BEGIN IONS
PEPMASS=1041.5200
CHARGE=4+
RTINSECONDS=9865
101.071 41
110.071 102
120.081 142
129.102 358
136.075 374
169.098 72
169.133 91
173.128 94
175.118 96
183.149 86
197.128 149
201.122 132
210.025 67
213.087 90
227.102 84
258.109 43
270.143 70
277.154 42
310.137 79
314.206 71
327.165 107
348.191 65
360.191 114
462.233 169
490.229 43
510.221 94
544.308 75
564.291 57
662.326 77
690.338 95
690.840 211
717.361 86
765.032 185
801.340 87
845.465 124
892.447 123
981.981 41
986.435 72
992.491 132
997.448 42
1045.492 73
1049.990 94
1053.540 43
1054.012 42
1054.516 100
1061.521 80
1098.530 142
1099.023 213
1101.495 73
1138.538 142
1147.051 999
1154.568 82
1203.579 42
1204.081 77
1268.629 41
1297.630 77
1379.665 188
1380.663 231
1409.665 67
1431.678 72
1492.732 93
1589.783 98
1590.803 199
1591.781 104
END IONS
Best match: ATKSPEEGAETPVYLALLPPDAEGPHGQFVSEKRVEQW
How sure: 90%
Modifications: none | Theoretical neutral mass: 4162.0647 Da | Error: -3.3 ppm | Bond coverage: 12 of 37 | Source protein: Carbonyl reductase [NADPH] 1 (CBR1, P16152) | Precursor neutral mass: 4162.051 Da | Order not fixed by the main ion series: A1-T11, P12-V13, Y14-L17, A22-E23, G24-H26, G27-V30, S31-E32, R34-W38
Fragment ions:
ion	m/z
imm(Q)	101.071
imm(H)	110.071
imm(F)	120.081
imm(Y)	136.075
int EGA	258.109
int PPD	310.137
int YLA	348.191
int PVY	360.191
int QFVS	462.233
int PVYLA	544.308
y5	717.361
y20^3	765.032
y6	845.465
y15^2	892.447
y17^2	992.491
y18^2	1049.990
y8	1061.521
y19^2	1098.530
y19^2 M+1	1099.023
b11	1101.495
y20-17^2	1138.538
y20^2	1147.051
y21^2	1203.579
y21^2 M+1	1204.081
b13	1297.630
y12	1492.732

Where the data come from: Source organism: Homo sapiens. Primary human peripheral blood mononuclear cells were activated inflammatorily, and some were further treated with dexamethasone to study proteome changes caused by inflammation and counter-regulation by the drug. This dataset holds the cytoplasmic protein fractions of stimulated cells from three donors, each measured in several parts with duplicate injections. Conditions of this sample: material: peripheral blood mononuclear cells; treatment: inflammatory stimulation; extract: cytoplasmic protein fraction; method: Q Exactive, shotgun LC-MS/MS. MS2 fragmentation method: HCD.